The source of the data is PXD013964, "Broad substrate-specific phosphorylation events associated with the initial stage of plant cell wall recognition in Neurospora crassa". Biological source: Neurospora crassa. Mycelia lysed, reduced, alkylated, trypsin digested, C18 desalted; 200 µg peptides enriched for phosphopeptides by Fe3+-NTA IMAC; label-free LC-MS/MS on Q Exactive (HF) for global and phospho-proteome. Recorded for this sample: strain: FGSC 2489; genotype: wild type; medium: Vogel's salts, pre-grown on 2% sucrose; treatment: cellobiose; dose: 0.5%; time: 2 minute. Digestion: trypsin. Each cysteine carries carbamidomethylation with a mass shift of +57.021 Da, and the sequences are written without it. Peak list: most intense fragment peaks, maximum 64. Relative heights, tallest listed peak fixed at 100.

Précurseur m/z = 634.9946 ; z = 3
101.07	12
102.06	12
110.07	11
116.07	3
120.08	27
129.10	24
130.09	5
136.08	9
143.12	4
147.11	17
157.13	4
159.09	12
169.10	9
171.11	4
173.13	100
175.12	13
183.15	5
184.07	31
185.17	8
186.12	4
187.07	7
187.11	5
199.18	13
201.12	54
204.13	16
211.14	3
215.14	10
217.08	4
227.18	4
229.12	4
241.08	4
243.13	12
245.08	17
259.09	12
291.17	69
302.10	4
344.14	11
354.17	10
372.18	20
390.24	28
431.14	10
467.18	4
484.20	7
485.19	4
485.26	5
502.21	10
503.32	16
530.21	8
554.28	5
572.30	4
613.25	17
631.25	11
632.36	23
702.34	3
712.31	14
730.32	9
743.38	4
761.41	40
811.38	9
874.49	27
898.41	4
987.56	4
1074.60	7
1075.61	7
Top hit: TVGEDEVVSLLEELVSGK 90%
PTMs: none; Formula: C82H139N19O32; Precursor mass error: -11.2 ppm; Bond coverage: 14 of 17; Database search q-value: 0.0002; Organism: Neurospora crassa; Precursor neutral mass: 1901.962 Da
Labelled peaks: a2 173.13; y3 291.17; b2 201.12; y7 761.41; y4 390.24; y8 874.49; y1-H2O 129.10; y6 632.36; int(LEE) 372.18; b6-H2O 613.25; int(ED) 245.08; y1 147.11; y2 204.13; y5 503.32; b7-H2O 712.31; int(LL-CO) 199.18; imm(E) 102.06; int(LE) 243.13; int(EE) 259.09; int(DEV) 344.14; b6 631.25; int(LE-CO) 215.14; b5 502.21; int(LEE-H2O) 354.17; int(GEDE) 431.14; b8-H2O 811.38; b7 730.32; int(GE) 187.07; b5-H2O 484.20; y10 isotope 1075.61; y10 1074.60; y2-NH3 187.11; y1-NH3 130.09; y9 987.56; int(ED-CO) 217.08; y2-H2O 186.12; y7-H2O 743.38; int(LL) 227.18; int(EE-H2O) 241.08; int(EV) 229.12; b9-H2O 898.41; a7 702.34